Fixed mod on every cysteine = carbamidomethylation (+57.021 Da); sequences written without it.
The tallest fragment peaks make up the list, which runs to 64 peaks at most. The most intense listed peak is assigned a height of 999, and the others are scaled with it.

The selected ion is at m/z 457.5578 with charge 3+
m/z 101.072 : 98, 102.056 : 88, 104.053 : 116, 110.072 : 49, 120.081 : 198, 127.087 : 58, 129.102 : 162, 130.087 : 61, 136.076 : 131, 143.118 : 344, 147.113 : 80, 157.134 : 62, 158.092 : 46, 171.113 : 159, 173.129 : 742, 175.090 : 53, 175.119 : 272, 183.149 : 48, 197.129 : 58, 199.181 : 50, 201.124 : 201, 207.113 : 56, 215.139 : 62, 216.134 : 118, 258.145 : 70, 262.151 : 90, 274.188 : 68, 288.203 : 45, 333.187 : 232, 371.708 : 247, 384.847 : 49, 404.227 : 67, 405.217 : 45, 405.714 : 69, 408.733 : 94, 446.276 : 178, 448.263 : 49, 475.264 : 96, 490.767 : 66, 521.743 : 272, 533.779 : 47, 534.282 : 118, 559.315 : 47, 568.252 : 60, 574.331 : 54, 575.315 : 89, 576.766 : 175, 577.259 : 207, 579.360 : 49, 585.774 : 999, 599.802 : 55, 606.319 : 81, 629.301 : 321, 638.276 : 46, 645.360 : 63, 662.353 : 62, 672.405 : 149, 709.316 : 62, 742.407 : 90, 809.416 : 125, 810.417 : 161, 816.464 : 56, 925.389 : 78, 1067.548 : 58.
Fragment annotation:
- y1 +R, 175.12
- y2 +S, 262.15
- y3 +A, 333.19
- y4 +L, 446.28
- y5 +E, 575.32
- y6 +S, 662.35
- y10^2, 521.74
- y11^2 +Q, 585.77
- b2 +SL, 201.12
- b6, 638.28
- b7 +A, 709.32
- b9 +SE, 925.39
- y1-17, 158.09
- y11-18^2, 576.77
- y11-17^2, 577.26
- a2, 173.13
- Imm-Q, 101.07
- Imm-E, 102.06
Best candidate: SLQESAASELASR and a sodium ion in place of a proton (+21.982 Da), position not fixed by the fragments [fairly confident]
Measured neutral mass: 1369.652 Da

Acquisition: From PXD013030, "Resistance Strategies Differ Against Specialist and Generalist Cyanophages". Proteins extracted in 2% SDC with sonication, reduced, alkylated and digested twice with trypsin, desalted on C18 tips; label-free reverse-phase nanoLC (180 min gradient) on a Q Exactive Plus, positive mode, top-10 HCD. The sample: organism: Synechococcus; treatment: cyanophage infection. The proteins underwent trypsin digestion. Which fragmentation method? HCD.